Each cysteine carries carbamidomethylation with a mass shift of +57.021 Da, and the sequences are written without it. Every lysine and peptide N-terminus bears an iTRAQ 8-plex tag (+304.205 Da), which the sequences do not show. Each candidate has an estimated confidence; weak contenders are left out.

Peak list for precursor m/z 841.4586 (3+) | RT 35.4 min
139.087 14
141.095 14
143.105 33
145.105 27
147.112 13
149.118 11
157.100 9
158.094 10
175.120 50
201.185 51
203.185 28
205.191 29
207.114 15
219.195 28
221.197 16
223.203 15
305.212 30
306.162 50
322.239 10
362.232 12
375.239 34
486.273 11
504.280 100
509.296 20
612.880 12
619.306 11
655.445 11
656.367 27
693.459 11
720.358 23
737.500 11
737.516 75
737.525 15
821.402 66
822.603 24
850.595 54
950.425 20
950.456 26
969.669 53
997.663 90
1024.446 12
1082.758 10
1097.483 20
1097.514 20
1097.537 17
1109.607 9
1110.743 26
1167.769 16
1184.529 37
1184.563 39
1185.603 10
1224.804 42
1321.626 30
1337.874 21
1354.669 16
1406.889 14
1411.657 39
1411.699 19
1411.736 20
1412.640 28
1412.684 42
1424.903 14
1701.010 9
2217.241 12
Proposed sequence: GFFIKPTVFGGVQDDMR
ID confidence: 0.90
Runners-up: nothing close
Chemical formula: C102[13C]14H180N28[15N]2O30S | Explained intensity: 15% | Bond coverage: 7 of 16 | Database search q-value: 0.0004 | Protein's organism: Felis catus
Peaks accounted for:
ion	m/z
y1-NH3+	158.094
y1+	175.120
tag ion	305.212
y2+	306.162
b1+	362.232
b2+	509.296
b3+	656.367
y9+	1024.446
y12+	1321.626
b15+	2217.241

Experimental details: organism=Felis catus. Conditions of this sample: time: 7 days post-infection. Peptides were produced with trypsin as the protease. Instrument: TripleTOF 5600.